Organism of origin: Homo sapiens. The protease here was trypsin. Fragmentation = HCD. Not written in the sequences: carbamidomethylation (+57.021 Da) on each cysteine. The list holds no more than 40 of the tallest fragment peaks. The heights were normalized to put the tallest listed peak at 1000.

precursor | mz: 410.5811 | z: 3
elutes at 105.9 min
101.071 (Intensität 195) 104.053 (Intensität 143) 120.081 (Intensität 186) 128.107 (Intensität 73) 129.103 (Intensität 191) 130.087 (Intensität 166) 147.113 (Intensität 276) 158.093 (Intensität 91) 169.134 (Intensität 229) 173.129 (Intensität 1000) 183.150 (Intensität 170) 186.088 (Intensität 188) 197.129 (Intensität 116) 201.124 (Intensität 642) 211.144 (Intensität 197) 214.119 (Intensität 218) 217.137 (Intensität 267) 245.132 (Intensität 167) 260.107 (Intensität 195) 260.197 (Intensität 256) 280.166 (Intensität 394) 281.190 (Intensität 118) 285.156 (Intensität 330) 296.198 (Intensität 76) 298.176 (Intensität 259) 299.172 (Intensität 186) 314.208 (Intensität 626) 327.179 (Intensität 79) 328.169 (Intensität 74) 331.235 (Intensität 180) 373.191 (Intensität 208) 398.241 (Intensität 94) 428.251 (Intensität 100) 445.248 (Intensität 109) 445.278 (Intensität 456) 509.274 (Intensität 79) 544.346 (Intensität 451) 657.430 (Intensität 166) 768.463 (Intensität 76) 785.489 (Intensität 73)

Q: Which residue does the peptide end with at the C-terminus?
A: Lysine, symbol K.

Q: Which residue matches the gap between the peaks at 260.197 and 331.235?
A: A difference of 71.038 is observed; it matches alanine (A), residue mass 71.037.

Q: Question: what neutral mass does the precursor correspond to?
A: 1228.721 Da; that is (m/z − 1.00728) times 3.

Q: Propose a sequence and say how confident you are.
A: SIIMQIVNALK
Confidence: 99%

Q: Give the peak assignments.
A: y1 = 147.113; y2 = 260.197; y3 = 331.235; y4 = 445.278; y5 = 544.346; y6 = 657.430; y7 = 785.489; b2 = 201.124; b3 = 314.208; b4 = 445.248; y1-H2O = 129.103; y1-NH3 = 130.087; y4-NH3 = 428.251; y7-NH3 = 768.463; b3-H2O = 296.198; a2 = 173.129; internal NA-CO = 158.093; internal NA = 186.088; internal VN = 214.119; internal IM-CO = 217.137; internal IM = 245.132; internal MQ = 260.107; internal VNA = 285.156; internal NAL = 299.172; internal IMQ = 373.191; internal IVNA = 398.241; Q immonium = 101.071; M immonium = 104.053